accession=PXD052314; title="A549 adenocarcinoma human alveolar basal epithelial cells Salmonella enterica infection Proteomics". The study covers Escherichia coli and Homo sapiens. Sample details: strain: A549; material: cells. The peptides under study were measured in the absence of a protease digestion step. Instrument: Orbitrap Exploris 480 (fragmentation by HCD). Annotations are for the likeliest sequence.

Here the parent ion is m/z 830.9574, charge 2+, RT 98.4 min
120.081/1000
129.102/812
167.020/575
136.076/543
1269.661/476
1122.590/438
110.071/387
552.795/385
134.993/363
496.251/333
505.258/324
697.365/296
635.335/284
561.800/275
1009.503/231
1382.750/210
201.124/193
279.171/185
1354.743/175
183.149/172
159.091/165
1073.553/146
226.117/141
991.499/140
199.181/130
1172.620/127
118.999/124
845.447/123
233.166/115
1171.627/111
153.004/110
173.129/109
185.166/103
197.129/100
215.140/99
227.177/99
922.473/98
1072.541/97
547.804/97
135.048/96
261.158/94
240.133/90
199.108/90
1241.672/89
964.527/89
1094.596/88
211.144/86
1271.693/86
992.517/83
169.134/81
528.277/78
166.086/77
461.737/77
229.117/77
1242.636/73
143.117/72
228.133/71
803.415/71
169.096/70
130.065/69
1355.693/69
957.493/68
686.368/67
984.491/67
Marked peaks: 166.09 (y(1)) | 279.17 (y(2)) | 697.37 (b(6)) | 922.47 (b(8)) | 461.74 (b(8)++) | 1009.50 (b(9)) | 505.26 (b(9)++) | 1122.59 (b(10)) | 561.80 (b(10)++) | 1269.66 (b(11)) | 635.34 (b(11)++) | 1382.75 (b(12)) | 261.16 (y(2)-H2O) | 991.50 (b(9)-H2O) | 496.25 (b(9)-H2O++) | 552.80 (b(10)-H2O++) | 1094.60 (a(10)) | 1241.67 (a(11)) | 1354.74 (a(12)) | 173.13 (int. VT-CO) | 199.11 (int. TP) | 199.18 (int. IL-CO) | 201.12 (int. VT) | 226.12 (int. PQ) | 227.18 (int. IL) | 120.08 (Imm-F)
Proposed sequence: NPERVTPQSLFILF
Est. probability: 99%
Modifications: none | Error: +1.1 ppm | Intensity explained: 51% | Bonds covered: 7 of 13 | From protein: Polypyrimidine tract-binding protein 1 (PTBP1, P26599) | Residues: 371-384 | Precursor neutral mass: 1659.900 Da | Residues whose order the peaks leave open: N1-T6, P7-Q8